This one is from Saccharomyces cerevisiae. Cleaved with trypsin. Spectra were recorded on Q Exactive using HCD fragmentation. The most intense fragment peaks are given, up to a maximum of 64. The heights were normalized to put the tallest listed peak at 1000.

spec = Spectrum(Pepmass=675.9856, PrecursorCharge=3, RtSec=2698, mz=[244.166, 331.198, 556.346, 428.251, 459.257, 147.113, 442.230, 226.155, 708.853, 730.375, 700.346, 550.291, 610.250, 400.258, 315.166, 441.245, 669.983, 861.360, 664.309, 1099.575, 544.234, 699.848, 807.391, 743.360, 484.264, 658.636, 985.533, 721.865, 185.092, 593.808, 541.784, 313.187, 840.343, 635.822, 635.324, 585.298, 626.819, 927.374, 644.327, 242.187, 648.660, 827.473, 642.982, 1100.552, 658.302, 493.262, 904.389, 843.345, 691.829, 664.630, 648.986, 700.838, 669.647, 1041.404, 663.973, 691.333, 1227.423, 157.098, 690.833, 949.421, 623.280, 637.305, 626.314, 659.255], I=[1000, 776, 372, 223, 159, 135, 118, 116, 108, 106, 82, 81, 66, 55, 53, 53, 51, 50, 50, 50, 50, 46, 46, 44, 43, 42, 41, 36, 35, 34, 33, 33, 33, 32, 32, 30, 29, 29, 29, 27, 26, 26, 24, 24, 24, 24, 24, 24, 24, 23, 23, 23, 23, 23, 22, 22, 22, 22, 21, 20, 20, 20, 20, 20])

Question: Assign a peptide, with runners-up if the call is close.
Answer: KGEIKPSSGTNSTEC[+47.9847]QSPK
Assignment confidence: 90%
Competing matches: none found

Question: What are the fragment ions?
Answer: 147.113 is y1, 244.166 is y2, 331.198 is y3, 459.257 is y4, 610.250 is y5, 840.343 is y7, 927.374 is y8, 949.421 is y18^2, 315.166 is b3, 428.251 is b4, 556.346 is b5, 985.533 is b10, 1099.575 is b11, 550.291 is b11^2, 593.808 is b12^2, 644.327 is b13^2, 708.853 is b14^2, 226.155 is y2-H2O, 313.187 is y3-H2O, 157.098 is y3-H2O^2, 441.245 is y4-H2O, 442.230 is y4-NH3, 484.264 is b10-H2O^2, 585.298 is b12-NH3^2, 635.324 is b13-H2O^2, 635.822 is b13-NH3^2, 699.848 is b14-H2O^2, 700.346 is b14-NH3^2, 400.258 is a4, 669.983 is precursor-H2O^3, 185.092 is int PS, 242.187 is int IK, 544.234 is int PSSGTN

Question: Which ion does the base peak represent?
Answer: m/z 244.166: y2, the last 2 residues (PK), charge 1+.

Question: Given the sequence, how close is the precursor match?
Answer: The calculated m/z equals 675.9846; accordingly, the error equals +1.4 ppm.

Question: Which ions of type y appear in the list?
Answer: y1, y2, y3, y4, y5, y7, y8 and y18.

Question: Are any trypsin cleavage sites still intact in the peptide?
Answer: 1, on the C-terminal side of K1.